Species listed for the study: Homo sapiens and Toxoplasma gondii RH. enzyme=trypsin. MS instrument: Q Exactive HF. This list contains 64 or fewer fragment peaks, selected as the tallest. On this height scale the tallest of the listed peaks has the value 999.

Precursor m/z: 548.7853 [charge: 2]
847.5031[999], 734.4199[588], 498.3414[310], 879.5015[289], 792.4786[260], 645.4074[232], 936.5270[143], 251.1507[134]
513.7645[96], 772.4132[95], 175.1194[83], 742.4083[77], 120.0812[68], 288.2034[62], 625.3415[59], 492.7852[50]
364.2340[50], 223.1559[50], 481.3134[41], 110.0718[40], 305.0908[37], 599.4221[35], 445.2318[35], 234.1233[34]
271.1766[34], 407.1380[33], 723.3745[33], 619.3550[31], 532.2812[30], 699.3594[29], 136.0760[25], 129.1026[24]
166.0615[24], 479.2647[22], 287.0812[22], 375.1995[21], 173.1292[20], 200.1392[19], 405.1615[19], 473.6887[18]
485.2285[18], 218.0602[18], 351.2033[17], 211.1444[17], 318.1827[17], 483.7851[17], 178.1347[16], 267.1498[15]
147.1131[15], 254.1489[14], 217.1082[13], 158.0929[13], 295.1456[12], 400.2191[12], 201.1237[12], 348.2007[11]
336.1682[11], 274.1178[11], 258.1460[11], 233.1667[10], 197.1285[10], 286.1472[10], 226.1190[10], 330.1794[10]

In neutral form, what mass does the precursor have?
It comes to 1095.556 Da, via (m/z − 1.00728) × 2.

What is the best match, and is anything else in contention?
C[Carbamidomethyl]GSFFPLIR [secure]

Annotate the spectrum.
y4 (498.3414); y7 (879.5015); y6 (792.4786); y5 (645.4074); y8 (936.5270); y1 (175.1194); immonium F (120.0812); y2 (288.2034); y4-NH3 (481.3134); b3 (305.0908); y2-NH3 (271.1766); b3-H2O (287.0812); b2 (218.0602); y1-NH3 (158.0929)